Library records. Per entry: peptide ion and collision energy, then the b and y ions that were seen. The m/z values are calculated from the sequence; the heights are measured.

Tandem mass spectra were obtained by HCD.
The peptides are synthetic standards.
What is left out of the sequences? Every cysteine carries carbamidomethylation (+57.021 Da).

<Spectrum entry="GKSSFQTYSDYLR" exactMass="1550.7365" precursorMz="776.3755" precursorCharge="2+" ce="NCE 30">
<mzs>175.119 186.124 273.156 288.203 360.188 451.266 507.256 551.246 566.293 635.315 653.325 736.362 747.865 816.389 899.426 917.436 986.458 1045.495 1101.485 1192.563 1264.548 1279.595 1366.627 1377.632</mzs>
<intensities>330 900 270 70 160 570 170 30 100 170 440 130 130 590 100 1000 10 760 110 570 20 520 970 30</intensities>
<ann>"y_1" "b_2" "b_3" "y_2" "b_4" "y_3" "b_5" "b_10^2" "y_4" "b_6" "y_5" "b_7" "y_12^2" "y_6" "b_8" "y_7" "b_9" "y_8" "b_10" "y_9" "b_11" "y_10" "y_11" "b_12"</ann>
</Spectrum>

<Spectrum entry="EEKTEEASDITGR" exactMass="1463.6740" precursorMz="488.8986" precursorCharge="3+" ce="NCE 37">
<mzs>175.119 223.640 232.140 259.092 324.669 333.188 387.187 446.272 488.235 489.230 561.299 617.278 648.331 719.368 746.320 817.357 848.411 1019.416 1078.501</mzs>
<intensities>270 20 230 50 10 1000 40 860 130 80 570 30 600 180 40 20 30 20 10</intensities>
<ann>"y_1" "y_4^2" "y_2" "b_2" "y_6^2" "y_3" "b_3" "y_4" "b_4" "y_9^2" "y_5" "b_5" "y_6" "y_7" "b_6" "b_7" "y_8" "b_9" "y_10"</ann>
</Spectrum>

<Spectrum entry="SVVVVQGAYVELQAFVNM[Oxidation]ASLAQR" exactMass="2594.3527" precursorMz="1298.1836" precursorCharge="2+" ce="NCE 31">
<mzs>175.119 187.108 286.176 303.178 374.215 385.245 484.313 487.299 574.331 612.372 645.368 669.393 740.430 792.403 903.493 906.446 1002.562 1005.515 1131.604 1152.583 1223.620 1351.679 1464.763 1593.805 1692.874 1855.937 1983.996</mzs>
<intensities>220 380 1000 150 250 720 210 140 210 90 170 90 140 70 100 270 70 210 40 280 400 250 180 300 220 160 130</intensities>
<ann>"y_1" "b_2" "b_3" "y_2" "y_3" "b_4" "b_5" "y_4" "y_5" "b_6" "y_6" "b_7" "b_8" "y_7" "b_9" "y_8" "b_10" "y_9" "b_11" "y_10" "y_11" "y_12" "y_13" "y_14" "y_15" "y_16" "y_18"</ann>
</Spectrum>

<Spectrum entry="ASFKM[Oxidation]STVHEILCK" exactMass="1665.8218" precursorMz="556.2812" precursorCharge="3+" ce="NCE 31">
<mzs>147.113 159.076 307.143 400.210 420.228 449.744 503.245 533.312 543.784 567.766 617.302 624.308 662.354 680.850 681.349 754.884 769.355 798.400 799.413 868.423 1086.561</mzs>
<intensities>414 207 586 1000 276 34 310 310 172 586 345 379 586 103 552 241 103 138 586 172 69</intensities>
<ann>"y_1" "b_2" "y_2" "y_6^2" "y_3" "y_7^2" "b_9^2" "y_4" "y_9^2" "b_10^2" "y_10^2" "b_11^2" "y_5" "b_12^2" "y_11^2" "y_12^2" "b_7" "y_13^2" "y_6" "b_8" "y_9"</ann>
</Spectrum>

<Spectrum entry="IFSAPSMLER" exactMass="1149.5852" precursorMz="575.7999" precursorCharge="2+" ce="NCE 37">
<mzs>175.119 261.160 304.162 348.192 366.689 417.246 548.286 635.318 732.371 803.408 890.440 1037.508</mzs>
<intensities>240 230 30 80 120 40 40 110 600 150 1000 240</intensities>
<ann>"y_1" "b_2" "y_2" "b_3" "y_6^2" "y_3" "y_4" "y_5" "y_6" "y_7" "y_8" "y_9"</ann>
</Spectrum>

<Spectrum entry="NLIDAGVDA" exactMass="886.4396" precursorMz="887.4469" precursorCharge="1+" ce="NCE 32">
<mzs>228.134 341.218 432.209 456.245 527.282 547.236 584.304 683.372 798.399</mzs>
<intensities>730 530 210 620 330 280 650 1000 260</intensities>
<ann>"b_2" "b_3" "y_5" "b_4" "b_5" "y_6" "b_6" "b_7" "b_8"</ann>
</Spectrum>

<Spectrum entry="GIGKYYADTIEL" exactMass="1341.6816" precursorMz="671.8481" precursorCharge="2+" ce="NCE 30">
<mzs>132.102 171.113 228.134 261.145 356.229 485.237 519.293 643.337 682.356 753.393 868.420 969.468 1082.552 1172.583 1211.594</mzs>
<intensities>286 167 48 333 95 310 214 119 190 238 310 1000 452 48 143</intensities>
<ann>"y_1" "b_2" "b_3" "y_2" "b_4" "b_9^2" "b_5" "y_11^2" "b_6" "b_7" "b_8" "b_9" "b_10" "y_10" "b_11"</ann>
</Spectrum>